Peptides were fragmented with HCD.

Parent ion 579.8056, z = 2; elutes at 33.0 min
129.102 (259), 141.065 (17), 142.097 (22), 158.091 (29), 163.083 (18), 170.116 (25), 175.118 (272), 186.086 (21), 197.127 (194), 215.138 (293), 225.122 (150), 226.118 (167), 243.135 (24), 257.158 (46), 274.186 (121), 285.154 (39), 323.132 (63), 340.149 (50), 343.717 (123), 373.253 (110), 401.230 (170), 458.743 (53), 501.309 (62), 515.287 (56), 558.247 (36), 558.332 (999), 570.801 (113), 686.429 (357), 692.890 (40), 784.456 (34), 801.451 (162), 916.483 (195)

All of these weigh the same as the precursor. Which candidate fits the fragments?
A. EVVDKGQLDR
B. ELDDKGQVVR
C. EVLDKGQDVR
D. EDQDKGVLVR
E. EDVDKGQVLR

B fits best. b and y ions that find a matching peak: 2 for A, 13 for B, 3 for C, 3 for D and 2 for E.

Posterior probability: 0.99
Fragment matches: [(158.091, "y1-NH3"), (175.118, "y1"), (186.086, "int(GQ)"), (215.138, "a2"), (225.122, "b2-H2O"), (243.135, "b2"), (257.158, "y2-NH3"), (274.186, "y2"), (285.154, "int(GQV)"), (340.149, "b3-H2O"), (343.717, "y6++"), (373.253, "y3"), (401.230, "y7++"), (458.743, "y8++"), (501.309, "y4"), (515.287, "y9++"), (558.332, "y5"), (570.801, "precursor-H2O++"), (686.429, "y6"), (801.451, "y7"), (916.483, "y8")]